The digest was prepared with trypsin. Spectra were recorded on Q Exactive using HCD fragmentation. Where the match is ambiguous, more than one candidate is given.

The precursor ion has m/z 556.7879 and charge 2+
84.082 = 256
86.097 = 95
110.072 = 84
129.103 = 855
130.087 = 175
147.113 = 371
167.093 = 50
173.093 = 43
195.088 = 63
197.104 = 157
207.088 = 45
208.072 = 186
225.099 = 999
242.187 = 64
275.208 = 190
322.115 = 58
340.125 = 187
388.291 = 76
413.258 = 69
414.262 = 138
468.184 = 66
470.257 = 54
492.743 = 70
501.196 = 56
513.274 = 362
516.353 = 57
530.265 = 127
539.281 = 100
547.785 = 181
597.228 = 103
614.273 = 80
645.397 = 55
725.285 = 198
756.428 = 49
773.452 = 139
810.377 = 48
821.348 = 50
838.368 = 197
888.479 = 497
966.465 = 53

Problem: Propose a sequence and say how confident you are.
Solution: SHDQEQLKK
Estimated probability: 99%

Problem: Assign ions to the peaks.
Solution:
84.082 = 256 K-NH3 immonium
86.097 = 95 L/I immonium
110.072 = 84 H immonium
129.103 = 855 y1-H2O
130.087 = 175 y1-NH3
147.113 = 371 y1
167.093 = 50 n/a
173.093 = 43 n/a
195.088 = 63 n/a
197.104 = 157 a2
207.088 = 45 b2-H2O
208.072 = 186 n/a
225.099 = 999 b2
242.187 = 64 int LK
275.208 = 190 y2
322.115 = 58 b3-H2O
340.125 = 187 b3
388.291 = 76 y3
413.258 = 69 n/a
414.262 = 138 n/a
468.184 = 66 b4
470.257 = 54 n/a
492.743 = 70 n/a
501.196 = 56 int DQEQ
513.274 = 362 y8++
516.353 = 57 y4
530.265 = 127 n/a
539.281 = 100 n/a
547.785 = 181 prec-H2O++
597.228 = 103 b5
614.273 = 80 n/a
645.397 = 55 y5
725.285 = 198 b6
756.428 = 49 y6-NH3
773.452 = 139 y6
810.377 = 48 a7
821.348 = 50 b7-NH3
838.368 = 197 b7
888.479 = 497 y7
966.465 = 53 b8

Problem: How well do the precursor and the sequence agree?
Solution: We calculate m/z 556.7884, so the error is -0.8 ppm.

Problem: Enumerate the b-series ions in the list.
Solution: b2, b3, b4, b5, b6, b7 and b8.